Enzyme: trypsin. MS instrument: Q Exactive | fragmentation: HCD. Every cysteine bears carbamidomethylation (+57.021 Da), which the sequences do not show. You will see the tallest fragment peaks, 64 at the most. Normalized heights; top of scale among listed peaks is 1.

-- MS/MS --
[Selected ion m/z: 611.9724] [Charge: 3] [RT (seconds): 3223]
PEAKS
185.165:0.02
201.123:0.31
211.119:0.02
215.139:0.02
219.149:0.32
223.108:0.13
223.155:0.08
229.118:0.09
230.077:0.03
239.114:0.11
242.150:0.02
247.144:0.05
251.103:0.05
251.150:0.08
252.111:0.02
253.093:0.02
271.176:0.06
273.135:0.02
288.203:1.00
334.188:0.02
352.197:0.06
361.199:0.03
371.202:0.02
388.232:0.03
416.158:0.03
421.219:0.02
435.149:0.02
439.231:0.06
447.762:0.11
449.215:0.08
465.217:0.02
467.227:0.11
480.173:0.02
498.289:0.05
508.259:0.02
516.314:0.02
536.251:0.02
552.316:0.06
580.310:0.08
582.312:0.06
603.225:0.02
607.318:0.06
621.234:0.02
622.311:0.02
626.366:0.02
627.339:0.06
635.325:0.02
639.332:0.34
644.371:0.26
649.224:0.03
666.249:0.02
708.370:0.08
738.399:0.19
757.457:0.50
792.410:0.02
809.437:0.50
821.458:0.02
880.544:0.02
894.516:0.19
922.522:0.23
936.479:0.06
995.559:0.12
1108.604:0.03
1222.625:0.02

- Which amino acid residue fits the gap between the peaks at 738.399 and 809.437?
  The two peaks differ by 71.038; this matches alanine (A), residue mass 71.037.

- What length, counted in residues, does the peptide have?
  Length: 16 residues.

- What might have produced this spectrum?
  FVSYDNWIAVGGHNVR - near certain, 99%

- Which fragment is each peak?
  219.149 (a2), 247.144 (b2), 252.111 (int. GGH), 371.202 (y3-NH3), 388.232 (y3), 416.158 (int. DNW), 480.173 (int. SYDN), 508.259 (y4-NH3), 582.312 (y5), 622.311 (y6-NH3), 639.332 (y6), 738.399 (y7), 792.410 (y8-NH3), 809.437 (y8), 922.522 (y9), 1108.604 (y10)

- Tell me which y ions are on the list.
  y3, y5, y6, y7, y8, y9 and y10.

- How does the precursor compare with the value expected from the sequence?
  The deviation from the calculated m/z of 611.9725 is -0.2 ppm.

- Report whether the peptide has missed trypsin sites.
  No missed sites.